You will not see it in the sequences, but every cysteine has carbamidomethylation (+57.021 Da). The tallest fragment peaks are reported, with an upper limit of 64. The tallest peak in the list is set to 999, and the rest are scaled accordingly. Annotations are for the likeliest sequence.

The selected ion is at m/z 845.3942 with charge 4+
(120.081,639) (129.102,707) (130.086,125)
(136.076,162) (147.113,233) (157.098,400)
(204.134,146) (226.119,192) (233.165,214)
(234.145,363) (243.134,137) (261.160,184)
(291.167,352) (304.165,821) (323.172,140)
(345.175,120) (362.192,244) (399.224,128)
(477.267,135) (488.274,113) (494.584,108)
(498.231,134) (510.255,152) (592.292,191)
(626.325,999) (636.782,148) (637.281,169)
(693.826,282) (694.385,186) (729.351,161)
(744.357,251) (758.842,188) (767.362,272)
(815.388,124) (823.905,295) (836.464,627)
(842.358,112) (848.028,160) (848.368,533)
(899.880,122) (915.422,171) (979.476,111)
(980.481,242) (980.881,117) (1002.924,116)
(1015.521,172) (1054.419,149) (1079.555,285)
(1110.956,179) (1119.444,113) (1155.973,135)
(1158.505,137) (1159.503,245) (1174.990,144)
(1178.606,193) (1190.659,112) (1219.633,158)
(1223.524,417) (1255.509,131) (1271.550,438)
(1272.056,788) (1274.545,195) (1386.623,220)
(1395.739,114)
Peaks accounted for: imm. F 120.08, y1-H2O 129.10, y1-NH3 130.09, imm. Y 136.08, y1 147.11, int(PQ) 226.12, int(IF-CO) 233.17, y2 234.15, int(IF) 261.16, int(PPQ) 323.17, y3-H2O 345.18, b7^2 362.19, int(PTQGN) 498.23, y4 510.26, b6 626.33, y6 744.36, b8 836.46, y7-NH3 842.36, y21^3 848.37, y16^2 980.88, y17^2 1054.42, y18^2 1110.96, y19^2 1174.99, y20^2 1223.52, y21^2 1272.06
Top hit: KPTQGNPLPPQIFN[+0.9840]GDRYCGDYDSFFESK, probability 90%
Modifications: deamidation on N14 | Molecular formula: C151H216N38O49S | Monoisotopic mass: 3377.5299 Da | Matched intensity: 50% | Source protein: SH3 domain-binding glutamic acid-rich-like protein 2 (SH3BGRL2, Q9UJC5) | Organism: Homo sapiens | Neutral mass: 3377.548 Da

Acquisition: Sample: Homo sapiens. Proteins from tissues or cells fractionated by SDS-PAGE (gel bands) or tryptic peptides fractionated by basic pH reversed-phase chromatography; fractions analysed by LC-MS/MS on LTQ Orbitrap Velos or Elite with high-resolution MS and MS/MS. Conditions of this sample: clinical group: histologically normal; time: adult; material: spinal cord; extract: basic reversed-phase peptide fractionation; method: basic reversed-phase fractionation, LTQ Orbitrap Elite; fraction: 17. Digestion of the proteins employed trypsin. Fragmentation technique: HCD.